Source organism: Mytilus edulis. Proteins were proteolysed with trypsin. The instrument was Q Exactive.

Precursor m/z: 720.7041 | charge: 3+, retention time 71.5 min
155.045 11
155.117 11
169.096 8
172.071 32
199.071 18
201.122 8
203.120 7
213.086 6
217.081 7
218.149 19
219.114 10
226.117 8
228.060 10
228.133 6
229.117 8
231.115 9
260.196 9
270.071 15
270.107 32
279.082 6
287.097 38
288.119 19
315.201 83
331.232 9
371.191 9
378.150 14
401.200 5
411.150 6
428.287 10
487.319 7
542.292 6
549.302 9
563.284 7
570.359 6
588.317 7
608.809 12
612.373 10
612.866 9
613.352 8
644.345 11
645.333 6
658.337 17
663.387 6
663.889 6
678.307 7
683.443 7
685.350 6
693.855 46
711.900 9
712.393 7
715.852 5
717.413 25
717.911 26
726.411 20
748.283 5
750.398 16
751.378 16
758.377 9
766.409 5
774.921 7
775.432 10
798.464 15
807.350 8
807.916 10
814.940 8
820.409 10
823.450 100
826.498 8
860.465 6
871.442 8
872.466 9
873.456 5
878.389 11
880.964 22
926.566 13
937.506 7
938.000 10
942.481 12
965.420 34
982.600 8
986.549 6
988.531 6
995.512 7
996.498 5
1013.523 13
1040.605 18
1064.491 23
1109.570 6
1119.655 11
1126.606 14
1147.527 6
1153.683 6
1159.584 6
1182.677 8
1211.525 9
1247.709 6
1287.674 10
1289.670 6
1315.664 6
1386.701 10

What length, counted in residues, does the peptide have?
A total of 20 residues.

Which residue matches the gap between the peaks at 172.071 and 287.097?
The interval measures 115.026 and matches aspartate (D), residue mass 115.027.

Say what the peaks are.
260.196 [y2]; 331.232 [y3]; 487.319 [y5]; 826.498 [y8]; 982.600 [y9]; 1119.655 [y10]; 1247.709 [y11]; 717.413 [y13++]; 774.921 [y14++]; 823.450 [y15++]; 880.964 [y16++]; 937.506 [y17++]; 172.071 [b2]; 287.097 [b3]; 766.409 [y14-NH3++]; 814.940 [y15-NH3++]; 155.045 [b2-NH3]; 270.071 [b3-NH3]; 228.133 [int GVA]; 717.911 [y13++ isotope]; 938.000 [y17++ isotope]

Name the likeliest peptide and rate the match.
NGDLDPDSVQHRPLEGVAIK
How sure: secure, 99%
Likely co-fragmented peptide: VMM[Oxidation]VSAEDMDVAK (2+, m/z 721.32): 218.149 [y2]; 231.115 [b2]; 378.150 [b3]; 563.284 [y5]; 678.307 [y6]; 807.350 [y7]; 878.389 [y8]; 965.420 [y9]; 1064.491 [y10]; 1211.525 [y11]